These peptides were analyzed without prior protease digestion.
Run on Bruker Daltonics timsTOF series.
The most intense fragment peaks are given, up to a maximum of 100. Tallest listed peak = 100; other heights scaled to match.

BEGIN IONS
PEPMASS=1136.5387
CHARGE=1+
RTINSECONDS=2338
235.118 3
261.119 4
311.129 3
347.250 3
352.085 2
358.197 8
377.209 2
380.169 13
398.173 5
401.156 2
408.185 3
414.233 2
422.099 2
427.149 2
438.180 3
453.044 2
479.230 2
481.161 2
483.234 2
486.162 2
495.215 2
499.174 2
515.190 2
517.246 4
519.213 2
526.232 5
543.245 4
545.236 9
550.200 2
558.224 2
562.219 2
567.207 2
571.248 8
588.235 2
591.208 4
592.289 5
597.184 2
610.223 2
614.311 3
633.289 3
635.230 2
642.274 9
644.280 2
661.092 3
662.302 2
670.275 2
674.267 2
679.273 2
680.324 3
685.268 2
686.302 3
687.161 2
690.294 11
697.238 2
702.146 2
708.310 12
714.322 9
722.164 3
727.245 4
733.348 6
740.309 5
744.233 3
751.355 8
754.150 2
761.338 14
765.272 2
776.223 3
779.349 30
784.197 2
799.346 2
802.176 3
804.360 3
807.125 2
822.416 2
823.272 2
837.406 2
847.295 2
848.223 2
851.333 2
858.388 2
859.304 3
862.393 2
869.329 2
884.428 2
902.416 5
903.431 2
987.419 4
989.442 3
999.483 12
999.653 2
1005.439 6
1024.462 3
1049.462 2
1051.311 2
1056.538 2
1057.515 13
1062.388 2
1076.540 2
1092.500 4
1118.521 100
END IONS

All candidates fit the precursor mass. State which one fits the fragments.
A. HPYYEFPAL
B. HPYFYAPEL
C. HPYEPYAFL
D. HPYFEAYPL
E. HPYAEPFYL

Best fit: B

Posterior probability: 99%
Ion assignments:
235.12 → b2
261.12 → internal-PY
358.20 → y3
398.17 → b3
408.19 → internal-PYF
479.23 → internal-FYAP
517.25 → a4
545.24 → b4
571.25 → internal-PYFY
592.29 → y5
680.32 → a5
690.29 → b5-H2O
708.31 → b5
751.36 → a6
761.34 → b6-H2O
779.35 → b6
858.39 → b7-H2O
884.43 → y7-H2O
902.42 → y7
903.43 → y7 isotope
987.42 → b8-H2O
999.48 → y8
1005.44 → b8
1118.52 → precursor-H2O